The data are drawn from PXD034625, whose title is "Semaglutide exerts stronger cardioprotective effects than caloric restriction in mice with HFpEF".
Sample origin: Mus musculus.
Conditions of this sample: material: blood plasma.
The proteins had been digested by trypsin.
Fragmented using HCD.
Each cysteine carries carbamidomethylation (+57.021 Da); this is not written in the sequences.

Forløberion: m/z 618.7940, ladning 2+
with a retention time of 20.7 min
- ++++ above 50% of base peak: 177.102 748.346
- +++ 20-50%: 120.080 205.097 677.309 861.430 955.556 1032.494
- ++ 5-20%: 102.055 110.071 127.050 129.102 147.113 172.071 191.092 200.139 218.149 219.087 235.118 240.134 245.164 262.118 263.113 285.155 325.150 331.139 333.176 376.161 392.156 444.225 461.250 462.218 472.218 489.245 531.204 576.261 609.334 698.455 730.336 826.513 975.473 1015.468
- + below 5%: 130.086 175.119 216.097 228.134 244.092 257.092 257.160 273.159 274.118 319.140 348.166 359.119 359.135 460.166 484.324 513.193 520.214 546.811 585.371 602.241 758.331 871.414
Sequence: GFGNIATNEDAK
Reliability: 99%
Close rivals: none in contention
Modified residues: none
Formula: C52H81N15O20
Theoretical neutral mass: 1235.5782 Da
Bond coverage: 10 of 11
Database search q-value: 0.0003
Protein's organism: Mus musculus
Measured neutral mass: 1235.573 Da
What each peak is:
102.055	imm. E
120.080	imm. F
129.102	y1-H2O+
130.086	y1-NH3+
147.113	y1+
172.071	internal-GN
177.102	a2+
200.139	y2-H2O+
205.097	b2+
216.097	internal-TN
218.149	y2+
228.134	internal-NI
244.092	internal-NE
262.118	b3+
285.155	internal-GNI
319.140	internal-FGN
333.176	y3+
348.166	a4+
359.119	internal-NED
359.135	b4-NH3+
376.161	b4+
460.166	internal-TNED
461.250	a5+
462.218	y4+
472.218	b5-NH3+
489.245	b5+
576.261	y5+
677.309	y6+
730.336	y7-H2O+
748.346	y7+
861.430	y8+
975.473	y9+
1015.468	y10-NH3+
1032.494	y10+